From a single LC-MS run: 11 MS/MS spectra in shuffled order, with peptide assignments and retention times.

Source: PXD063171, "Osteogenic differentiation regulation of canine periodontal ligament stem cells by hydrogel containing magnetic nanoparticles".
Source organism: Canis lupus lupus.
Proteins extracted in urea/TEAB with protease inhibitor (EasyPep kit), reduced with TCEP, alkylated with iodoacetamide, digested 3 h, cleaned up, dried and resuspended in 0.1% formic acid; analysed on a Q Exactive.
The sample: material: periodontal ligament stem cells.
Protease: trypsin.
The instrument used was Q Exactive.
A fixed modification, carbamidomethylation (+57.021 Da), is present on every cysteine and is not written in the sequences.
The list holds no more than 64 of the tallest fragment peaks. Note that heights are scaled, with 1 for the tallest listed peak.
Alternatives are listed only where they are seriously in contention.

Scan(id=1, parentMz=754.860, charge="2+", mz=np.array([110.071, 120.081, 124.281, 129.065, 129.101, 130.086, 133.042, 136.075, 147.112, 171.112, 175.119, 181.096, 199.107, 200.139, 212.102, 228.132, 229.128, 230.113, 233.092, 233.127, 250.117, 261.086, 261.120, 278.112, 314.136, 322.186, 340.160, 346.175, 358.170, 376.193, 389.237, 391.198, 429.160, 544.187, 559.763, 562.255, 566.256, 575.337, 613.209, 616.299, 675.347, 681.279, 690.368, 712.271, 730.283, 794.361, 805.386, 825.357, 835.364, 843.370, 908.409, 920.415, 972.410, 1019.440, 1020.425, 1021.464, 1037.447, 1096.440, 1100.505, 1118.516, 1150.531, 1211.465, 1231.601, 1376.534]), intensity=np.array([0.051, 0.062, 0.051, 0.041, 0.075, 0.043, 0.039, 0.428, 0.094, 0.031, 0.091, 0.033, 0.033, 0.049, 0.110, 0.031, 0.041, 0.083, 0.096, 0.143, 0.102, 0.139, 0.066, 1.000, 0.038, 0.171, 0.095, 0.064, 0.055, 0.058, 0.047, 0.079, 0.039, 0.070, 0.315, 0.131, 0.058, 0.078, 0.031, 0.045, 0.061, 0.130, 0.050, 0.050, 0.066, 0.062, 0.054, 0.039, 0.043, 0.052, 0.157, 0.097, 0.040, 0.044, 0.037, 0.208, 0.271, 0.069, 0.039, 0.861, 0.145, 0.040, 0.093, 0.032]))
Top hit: YNLPTDDDSVLEK
Probability correct: 0.99
Peak annotations:
129.10,y1-H2O
130.09,y1-NH3
136.08,imm(Y)
147.11,y1
171.11,int PT-CO
181.10,int PT-H2O
199.11,int PT
200.14,int NL-CO
228.13,int NL
250.12,a2
261.09,b2-NH3
278.11,b2
314.14,int PTD
389.24,y3
391.20,b3
429.16,int PTDD
544.19,int PTDDD
559.76,y10^2
575.34,y5
616.30,y11^2
690.37,y6
805.39,y7
920.42,y8
1021.46,y9
1100.51,y10-H2O
1118.52,y10
1231.60,y11
Retention time: 19.6 min

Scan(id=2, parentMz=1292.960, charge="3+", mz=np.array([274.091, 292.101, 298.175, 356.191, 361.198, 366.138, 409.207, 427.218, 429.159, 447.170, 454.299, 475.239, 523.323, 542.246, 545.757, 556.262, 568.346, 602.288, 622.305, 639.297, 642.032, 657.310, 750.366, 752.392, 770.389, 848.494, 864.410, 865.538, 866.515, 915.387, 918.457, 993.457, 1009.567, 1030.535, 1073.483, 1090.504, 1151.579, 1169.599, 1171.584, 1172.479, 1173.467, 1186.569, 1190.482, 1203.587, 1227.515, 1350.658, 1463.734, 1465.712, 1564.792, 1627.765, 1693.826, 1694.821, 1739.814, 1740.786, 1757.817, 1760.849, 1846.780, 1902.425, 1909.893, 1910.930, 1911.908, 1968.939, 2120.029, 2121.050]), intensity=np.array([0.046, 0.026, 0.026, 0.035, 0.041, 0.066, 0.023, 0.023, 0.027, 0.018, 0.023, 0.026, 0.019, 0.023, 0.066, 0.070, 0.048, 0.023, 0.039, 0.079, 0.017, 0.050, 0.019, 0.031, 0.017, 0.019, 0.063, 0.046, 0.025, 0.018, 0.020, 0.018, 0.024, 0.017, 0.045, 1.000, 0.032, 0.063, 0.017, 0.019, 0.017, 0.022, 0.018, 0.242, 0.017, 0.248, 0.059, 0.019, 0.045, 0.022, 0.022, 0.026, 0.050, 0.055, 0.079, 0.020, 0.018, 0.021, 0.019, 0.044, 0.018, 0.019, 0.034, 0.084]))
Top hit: LVLQNPSLGSCPSEGSMPISEETLFLPENQFNWR
Probability correct: 0.99
Peak annotations:
298.18,int PSL
356.19,int LQN
361.20,y2
427.22,int PISE
447.17,int SEET
454.30,b4
475.24,y3
545.76,y8^2
556.26,int PISEE
568.35,b5
622.31,y4
657.31,int PISEET
750.37,y5
848.49,b8-NH3
864.41,y6
993.46,y7
1009.57,b10
1073.48,y8-NH3
1090.50,y8
1151.58,b11-H2O
1169.60,b11
1186.57,y9-NH3
1203.59,y9
1350.66,y10
1463.73,y11
1465.71,b14-NH3
1564.79,y12
1693.83,y13
1694.82,y13 M+1
1739.81,b17-H2O
1740.79,b17-NH3
1757.82,b17
1909.89,y15
2120.03,y17
2121.05,y17 M+1
Retention time: 62.5 min

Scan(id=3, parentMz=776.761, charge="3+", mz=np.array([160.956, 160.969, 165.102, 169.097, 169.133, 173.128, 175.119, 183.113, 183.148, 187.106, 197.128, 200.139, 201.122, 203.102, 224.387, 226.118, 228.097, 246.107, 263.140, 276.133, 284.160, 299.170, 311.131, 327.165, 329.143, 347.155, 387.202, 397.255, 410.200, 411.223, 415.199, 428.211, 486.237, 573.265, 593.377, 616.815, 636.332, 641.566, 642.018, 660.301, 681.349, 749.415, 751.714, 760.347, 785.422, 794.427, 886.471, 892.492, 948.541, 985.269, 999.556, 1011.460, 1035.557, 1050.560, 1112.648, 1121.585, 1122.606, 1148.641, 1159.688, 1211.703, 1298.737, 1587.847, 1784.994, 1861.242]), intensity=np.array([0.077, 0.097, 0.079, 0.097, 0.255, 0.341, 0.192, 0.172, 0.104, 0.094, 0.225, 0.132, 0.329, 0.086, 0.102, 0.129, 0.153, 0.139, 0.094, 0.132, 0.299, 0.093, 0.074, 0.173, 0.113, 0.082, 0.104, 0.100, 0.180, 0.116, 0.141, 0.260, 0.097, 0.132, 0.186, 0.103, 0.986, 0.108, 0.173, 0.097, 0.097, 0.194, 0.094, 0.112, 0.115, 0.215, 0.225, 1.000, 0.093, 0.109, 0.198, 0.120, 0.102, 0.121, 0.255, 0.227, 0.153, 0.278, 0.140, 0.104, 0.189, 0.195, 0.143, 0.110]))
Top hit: VTTGSVPVSMASVIIHIPQYTK
Probability correct: 0.99
Peak annotations:
169.10,int SV-H2O
169.13,int VP-CO
173.13,a2
183.11,b2-H2O
187.11,int SV
197.13,int VP
201.12,b2
203.10,int TT
226.12,int PQ
228.10,int TGS-H2O
246.11,int TGS
284.16,b3-H2O
347.16,int TTGS
411.22,y3
415.20,int PVSM
428.21,b5-H2O
486.24,int PVSMA
573.27,int PVSMAS
636.33,y5
749.42,y6
785.42,y14-H2O^2
794.43,y14^2
886.47,y7
892.49,y16^2
999.56,y8
1112.65,y9
1211.70,y10
1298.74,y11
1587.85,y14
Retention time: 52.0 min

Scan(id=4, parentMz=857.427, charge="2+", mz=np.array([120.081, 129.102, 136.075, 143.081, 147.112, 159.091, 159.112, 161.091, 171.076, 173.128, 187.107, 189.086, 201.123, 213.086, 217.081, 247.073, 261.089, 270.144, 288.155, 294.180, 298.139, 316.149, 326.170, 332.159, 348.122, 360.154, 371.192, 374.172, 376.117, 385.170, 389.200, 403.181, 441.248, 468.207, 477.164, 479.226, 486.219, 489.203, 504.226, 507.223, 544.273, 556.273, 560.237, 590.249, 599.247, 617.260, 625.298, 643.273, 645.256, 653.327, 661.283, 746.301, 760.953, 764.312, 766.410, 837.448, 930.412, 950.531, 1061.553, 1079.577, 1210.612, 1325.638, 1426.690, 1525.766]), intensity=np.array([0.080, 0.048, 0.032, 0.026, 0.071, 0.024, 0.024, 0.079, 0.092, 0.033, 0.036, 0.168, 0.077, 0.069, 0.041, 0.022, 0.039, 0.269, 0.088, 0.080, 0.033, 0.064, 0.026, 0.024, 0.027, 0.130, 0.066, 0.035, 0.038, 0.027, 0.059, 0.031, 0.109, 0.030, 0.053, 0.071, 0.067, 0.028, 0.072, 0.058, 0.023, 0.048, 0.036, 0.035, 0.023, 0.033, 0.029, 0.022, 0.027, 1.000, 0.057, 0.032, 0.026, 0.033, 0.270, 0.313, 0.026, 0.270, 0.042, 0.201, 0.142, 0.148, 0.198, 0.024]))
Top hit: TSVTDMELALPDFFK
Probability correct: 0.99
Peak annotations:
120.08,imm(F)
129.10,y1-H2O
147.11,y1
159.11,int SV-CO
161.09,a2
171.08,b2-H2O
173.13,int VT-CO
187.11,int SV
189.09,b2
201.12,int VT
213.09,int PD
217.08,int TD
247.07,int DM
261.09,int ME
270.14,b3-H2O
288.16,b3
294.18,y2
298.14,int VTD-H2O
316.15,int VTD
326.17,int LPD
348.12,int TDM
360.15,int PDF
371.19,b4-H2O
374.17,int MEL
376.12,int DME
389.20,b4
403.18,int SVTD
441.25,y3
477.16,int TDME
486.22,b5-H2O
489.20,int DMEL
504.23,b5
507.22,int PDFF
556.27,y4
617.26,b6-H2O
653.33,y5
746.30,b7-H2O
764.31,b7
766.41,y6
837.45,y7
930.41,b9-H2O
950.53,y8
1061.55,y9-H2O
1079.58,y9
1210.61,y10
1325.64,y11
1426.69,y12
1525.77,y13
Retention time: 62.5 min

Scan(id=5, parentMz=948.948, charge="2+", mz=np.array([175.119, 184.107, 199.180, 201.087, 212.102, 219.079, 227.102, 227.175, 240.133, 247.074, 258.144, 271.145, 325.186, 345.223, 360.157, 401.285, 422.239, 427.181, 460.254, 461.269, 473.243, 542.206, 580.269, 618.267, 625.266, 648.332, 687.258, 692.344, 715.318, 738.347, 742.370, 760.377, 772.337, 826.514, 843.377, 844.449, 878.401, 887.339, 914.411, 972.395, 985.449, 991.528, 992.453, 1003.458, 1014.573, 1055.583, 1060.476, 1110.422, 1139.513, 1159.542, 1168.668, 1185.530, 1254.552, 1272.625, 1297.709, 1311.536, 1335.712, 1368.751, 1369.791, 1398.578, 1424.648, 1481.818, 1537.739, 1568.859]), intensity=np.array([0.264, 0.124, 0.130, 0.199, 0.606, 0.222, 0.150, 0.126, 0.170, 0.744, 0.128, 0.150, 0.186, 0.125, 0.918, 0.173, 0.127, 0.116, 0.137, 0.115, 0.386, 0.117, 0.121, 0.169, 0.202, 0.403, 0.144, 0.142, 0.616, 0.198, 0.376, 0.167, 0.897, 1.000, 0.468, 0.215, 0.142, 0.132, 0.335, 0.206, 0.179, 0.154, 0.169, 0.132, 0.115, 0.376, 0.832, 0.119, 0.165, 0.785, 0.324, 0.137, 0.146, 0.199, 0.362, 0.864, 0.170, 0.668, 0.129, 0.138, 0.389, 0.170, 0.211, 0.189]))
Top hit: DMILLGDFNADCASLNK
Probability correct: 0.99
Peak annotations:
219.08,a2
247.07,b2
360.16,b3
461.27,y4
473.24,b4
692.34,y6
760.38,y14-H2O^2
878.40,y8
992.45,y9
1139.51,y10
1254.55,y11
1424.65,y13
1537.74,y14
Retention time: 56.7 min

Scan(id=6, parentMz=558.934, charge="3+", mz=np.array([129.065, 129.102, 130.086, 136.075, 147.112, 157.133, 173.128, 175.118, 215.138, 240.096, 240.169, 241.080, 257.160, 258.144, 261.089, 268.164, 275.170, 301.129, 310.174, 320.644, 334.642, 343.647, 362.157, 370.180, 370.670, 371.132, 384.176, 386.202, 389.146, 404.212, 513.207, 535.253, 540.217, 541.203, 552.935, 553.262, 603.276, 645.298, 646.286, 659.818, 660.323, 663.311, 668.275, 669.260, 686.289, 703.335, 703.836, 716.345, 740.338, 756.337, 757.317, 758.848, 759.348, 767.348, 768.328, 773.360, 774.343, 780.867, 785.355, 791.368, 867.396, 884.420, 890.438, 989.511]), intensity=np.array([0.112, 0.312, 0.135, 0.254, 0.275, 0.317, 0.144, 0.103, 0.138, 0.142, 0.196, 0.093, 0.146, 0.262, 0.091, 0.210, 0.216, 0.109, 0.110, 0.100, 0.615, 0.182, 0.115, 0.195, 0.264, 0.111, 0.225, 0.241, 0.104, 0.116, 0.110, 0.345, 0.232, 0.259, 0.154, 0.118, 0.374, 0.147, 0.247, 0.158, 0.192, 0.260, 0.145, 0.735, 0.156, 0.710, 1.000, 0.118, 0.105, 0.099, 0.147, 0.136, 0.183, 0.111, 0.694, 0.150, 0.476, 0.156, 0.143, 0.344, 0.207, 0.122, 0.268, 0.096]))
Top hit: QEYHQVVQQMEQK
Probability correct: 0.99
Peak annotations:
129.10,y1-H2O
130.09,y1-NH3
136.08,imm(Y)
147.11,y1
240.10,b2-H2O
241.08,b2-NH3
257.16,y2-H2O
258.14,y2-NH3
261.09,int ME
275.17,y2
301.13,int YH
334.64,b5-H2O^2
343.65,b5^2
384.18,b6-H2O^2
386.20,y3-H2O
389.15,int QME
404.21,y3
535.25,y4
540.22,b4-H2O
541.20,b4-NH3
552.94,precursor-H2O^3
553.26,precursor-NH3^3
645.30,y5-H2O
646.29,y5-NH3
663.31,y5
668.28,b5-H2O
669.26,b5-NH3
686.29,b5
756.34,b12-NH3^2
767.35,b6-H2O
768.33,b6-NH3
773.36,y6-H2O
774.34,y6-NH3
785.36,b6
791.37,y6
867.40,b7-NH3
884.42,b7
890.44,y7
989.51,y8
Retention time: 11.2 min

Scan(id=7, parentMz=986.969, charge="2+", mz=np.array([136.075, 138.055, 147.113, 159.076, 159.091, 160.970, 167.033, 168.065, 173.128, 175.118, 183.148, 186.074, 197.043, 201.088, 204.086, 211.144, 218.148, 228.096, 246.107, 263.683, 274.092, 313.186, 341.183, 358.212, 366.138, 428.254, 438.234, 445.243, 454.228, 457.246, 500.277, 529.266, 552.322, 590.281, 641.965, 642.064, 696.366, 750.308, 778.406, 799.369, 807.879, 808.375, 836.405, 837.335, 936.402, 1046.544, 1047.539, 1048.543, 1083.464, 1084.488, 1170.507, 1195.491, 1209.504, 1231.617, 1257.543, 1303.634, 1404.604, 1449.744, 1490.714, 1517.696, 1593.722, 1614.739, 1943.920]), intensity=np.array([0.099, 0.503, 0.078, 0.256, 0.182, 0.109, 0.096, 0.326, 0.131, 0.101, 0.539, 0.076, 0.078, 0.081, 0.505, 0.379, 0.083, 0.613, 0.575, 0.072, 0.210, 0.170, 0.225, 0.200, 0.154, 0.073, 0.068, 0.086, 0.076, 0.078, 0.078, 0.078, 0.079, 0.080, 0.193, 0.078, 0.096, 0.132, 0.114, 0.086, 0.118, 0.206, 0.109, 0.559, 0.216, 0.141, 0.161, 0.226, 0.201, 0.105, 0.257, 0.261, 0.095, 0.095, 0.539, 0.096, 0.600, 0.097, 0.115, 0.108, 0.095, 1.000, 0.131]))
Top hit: SASLPIFSSFVSCQDEAK
Probability correct: 0.99
Peak annotations:
147.11,y1
159.08,b2
183.15,int LP-CO
201.09,int EA
211.14,int LP
218.15,y2
228.10,b3-H2O
246.11,b3
341.18,b4-H2O
358.21,int PIF
438.23,b5-H2O
445.24,int PIFS
590.28,y5
750.31,y6
799.37,y14-NH3^2
807.88,y14^2
808.38,y14^2 M+1
837.34,y7
936.40,y8
1083.46,y9
1170.51,y10
1257.54,y11
1404.60,y12
1517.70,y13
1614.74,y14
Retention time: 52.5 min

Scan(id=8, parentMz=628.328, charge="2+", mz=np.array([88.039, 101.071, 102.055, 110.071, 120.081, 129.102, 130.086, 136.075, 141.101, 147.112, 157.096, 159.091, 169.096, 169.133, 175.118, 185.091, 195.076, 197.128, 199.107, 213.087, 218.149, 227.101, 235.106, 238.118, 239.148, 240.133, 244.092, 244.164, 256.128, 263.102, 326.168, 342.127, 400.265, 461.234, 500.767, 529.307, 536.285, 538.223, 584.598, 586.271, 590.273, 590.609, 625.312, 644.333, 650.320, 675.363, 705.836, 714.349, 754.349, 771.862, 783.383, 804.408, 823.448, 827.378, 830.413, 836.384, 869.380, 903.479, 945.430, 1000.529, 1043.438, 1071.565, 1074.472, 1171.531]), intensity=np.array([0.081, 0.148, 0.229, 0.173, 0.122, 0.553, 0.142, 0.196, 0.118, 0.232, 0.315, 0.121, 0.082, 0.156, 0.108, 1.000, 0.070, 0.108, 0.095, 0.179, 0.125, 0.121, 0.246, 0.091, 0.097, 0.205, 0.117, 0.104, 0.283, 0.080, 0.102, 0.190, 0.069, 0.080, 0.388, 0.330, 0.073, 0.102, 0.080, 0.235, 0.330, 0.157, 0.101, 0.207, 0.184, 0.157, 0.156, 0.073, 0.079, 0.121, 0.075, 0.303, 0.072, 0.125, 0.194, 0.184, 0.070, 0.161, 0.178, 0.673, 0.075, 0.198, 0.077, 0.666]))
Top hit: SPAPVETLQDAK
Probability correct: 0.99
Peak annotations:
88.04,imm(D)
101.07,imm(Q)
102.06,imm(E)
129.10,y1-H2O
130.09,y1-NH3
147.11,y1
157.10,a2
185.09,b2
218.15,y2
238.12,b3-H2O
256.13,b3
326.17,int PVE
461.23,y4
500.77,y9^2
536.29,y10^2
675.36,y6
804.41,y7
903.48,y8
1000.53,y9
1071.57,y10
Retention time: 13.3 min

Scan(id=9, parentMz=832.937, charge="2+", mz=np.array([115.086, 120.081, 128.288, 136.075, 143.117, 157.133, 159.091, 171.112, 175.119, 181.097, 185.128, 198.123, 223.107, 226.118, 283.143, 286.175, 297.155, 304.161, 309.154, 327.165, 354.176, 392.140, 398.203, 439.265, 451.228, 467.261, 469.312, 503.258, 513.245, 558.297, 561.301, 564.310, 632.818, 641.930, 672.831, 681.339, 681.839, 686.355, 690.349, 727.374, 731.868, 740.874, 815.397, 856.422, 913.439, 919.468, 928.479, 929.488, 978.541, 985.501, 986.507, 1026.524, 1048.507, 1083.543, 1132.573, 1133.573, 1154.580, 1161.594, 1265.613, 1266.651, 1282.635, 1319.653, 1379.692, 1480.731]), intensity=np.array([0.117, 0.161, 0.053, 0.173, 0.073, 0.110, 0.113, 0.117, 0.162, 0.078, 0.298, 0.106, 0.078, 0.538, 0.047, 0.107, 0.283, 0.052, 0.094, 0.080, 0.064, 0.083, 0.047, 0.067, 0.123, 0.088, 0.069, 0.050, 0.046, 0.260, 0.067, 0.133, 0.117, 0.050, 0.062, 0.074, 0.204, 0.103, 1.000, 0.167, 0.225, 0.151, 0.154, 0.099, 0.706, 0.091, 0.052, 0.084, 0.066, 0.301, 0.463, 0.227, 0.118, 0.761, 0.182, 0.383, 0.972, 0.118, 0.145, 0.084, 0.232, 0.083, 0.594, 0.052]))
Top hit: LATPQAGLGEYLFER
Probability correct: 0.99
Peak annotations:
120.08,imm(F)
136.08,imm(Y)
143.12,int GL-CO
157.13,a2
171.11,int GL
175.12,y1
185.13,b2
198.12,int PQ-CO
226.12,int PQ
286.18,b3
297.16,int PQA
304.16,y2
309.15,int TPQ-H2O
327.17,int TPQ
354.18,int PQAG
398.20,int ATPQ
451.23,y3
467.26,int PQAGL
564.31,y4
632.82,y11-H2O^2
681.34,y12-H2O^2
681.84,y12-NH3^2
690.35,y12^2
727.37,y5
731.87,y13-H2O^2
740.87,y13^2
856.42,y6
913.44,y7
1026.52,y8
1083.54,y9
1154.58,y10
1265.61,y11-NH3
1282.64,y11
1379.69,y12
1480.73,y13
Retention time: 43.7 min

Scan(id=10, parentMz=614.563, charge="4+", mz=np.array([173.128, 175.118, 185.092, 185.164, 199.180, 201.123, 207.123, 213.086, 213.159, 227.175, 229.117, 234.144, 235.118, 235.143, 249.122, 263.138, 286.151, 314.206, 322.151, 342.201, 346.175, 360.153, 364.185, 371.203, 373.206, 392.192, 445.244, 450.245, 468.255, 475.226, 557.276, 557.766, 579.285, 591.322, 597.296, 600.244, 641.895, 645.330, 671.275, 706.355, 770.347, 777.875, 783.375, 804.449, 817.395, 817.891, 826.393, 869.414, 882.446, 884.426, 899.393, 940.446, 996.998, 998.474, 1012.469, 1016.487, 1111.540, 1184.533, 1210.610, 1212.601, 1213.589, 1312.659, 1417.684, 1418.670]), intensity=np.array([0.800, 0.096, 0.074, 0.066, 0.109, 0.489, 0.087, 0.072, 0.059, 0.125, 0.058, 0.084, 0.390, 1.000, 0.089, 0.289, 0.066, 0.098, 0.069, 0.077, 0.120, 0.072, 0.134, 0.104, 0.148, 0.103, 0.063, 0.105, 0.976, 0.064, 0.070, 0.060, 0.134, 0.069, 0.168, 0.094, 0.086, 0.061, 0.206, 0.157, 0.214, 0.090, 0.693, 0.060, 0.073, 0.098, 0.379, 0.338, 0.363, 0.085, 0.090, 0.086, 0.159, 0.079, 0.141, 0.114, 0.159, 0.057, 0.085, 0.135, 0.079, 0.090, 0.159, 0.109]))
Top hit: YVTVLLDPHSYDAVVWEPHSK
Probability correct: 0.99
Peak annotations:
173.13,int VT-CO
185.09,int DP-CO
185.16,int VL-CO
199.18,int LL-CO
201.12,int VT
207.12,int PH-CO
213.09,int DP
213.16,int VL
227.18,int LL
229.12,int LD
234.14,y2
235.12,int PH
235.14,a2
263.14,b2
314.21,int TVL
322.15,int PHS
342.20,int LLD
346.18,b3-H2O
364.19,b3
371.20,y3
392.19,y6^2
445.24,b4-H2O
450.25,y4-H2O
468.26,y4
579.29,y5-H2O
597.30,y5
600.24,int PHSYD
671.28,int PHSYDA
777.88,y13^2
783.38,y6
804.45,b7
817.40,y14-H2O^2
817.89,y14-NH3^2
826.39,y14^2
882.45,y7
940.45,y16^2
997.00,y17^2
1111.54,b19^2
1417.68,y12
Retention time: 43.3 min

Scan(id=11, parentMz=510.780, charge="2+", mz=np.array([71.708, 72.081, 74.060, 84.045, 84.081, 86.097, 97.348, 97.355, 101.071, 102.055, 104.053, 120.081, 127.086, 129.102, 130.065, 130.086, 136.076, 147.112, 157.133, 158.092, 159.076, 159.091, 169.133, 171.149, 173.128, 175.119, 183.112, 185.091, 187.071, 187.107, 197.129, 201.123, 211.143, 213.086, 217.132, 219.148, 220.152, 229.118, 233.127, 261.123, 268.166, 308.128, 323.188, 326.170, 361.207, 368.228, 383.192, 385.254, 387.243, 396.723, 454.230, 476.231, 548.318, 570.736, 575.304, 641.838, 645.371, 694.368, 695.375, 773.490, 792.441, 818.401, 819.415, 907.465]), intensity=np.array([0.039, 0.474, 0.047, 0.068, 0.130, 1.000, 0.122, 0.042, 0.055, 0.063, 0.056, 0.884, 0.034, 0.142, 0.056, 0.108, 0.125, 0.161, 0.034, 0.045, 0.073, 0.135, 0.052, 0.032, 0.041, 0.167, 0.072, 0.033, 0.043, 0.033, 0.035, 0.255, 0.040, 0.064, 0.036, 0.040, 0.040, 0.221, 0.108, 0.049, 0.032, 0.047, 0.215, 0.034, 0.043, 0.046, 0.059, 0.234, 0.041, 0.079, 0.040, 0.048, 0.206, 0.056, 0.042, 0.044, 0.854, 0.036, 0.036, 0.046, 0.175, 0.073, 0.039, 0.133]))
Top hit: LDFPYPLR
Probability correct: 0.99
Peak annotations:
86.10,imm(L/I)
120.08,imm(F)
136.08,imm(Y)
158.09,y1-NH3
175.12,y1
201.12,a2
211.14,int PL
229.12,b2
233.13,int PY-CO
261.12,int PY
323.19,y5^2
368.23,y3-NH3
385.25,y3
396.72,y6^2
548.32,y4
645.37,y5
792.44,y6
907.47,y7
Probably co-isolated: ASPVADAVGWVDVDK/3 at m/z 510.26, with y1 147.11, b2 159.08, y3 361.21, y4 476.23, y5 575.30, y7 818.40
Retention time: 36.3 min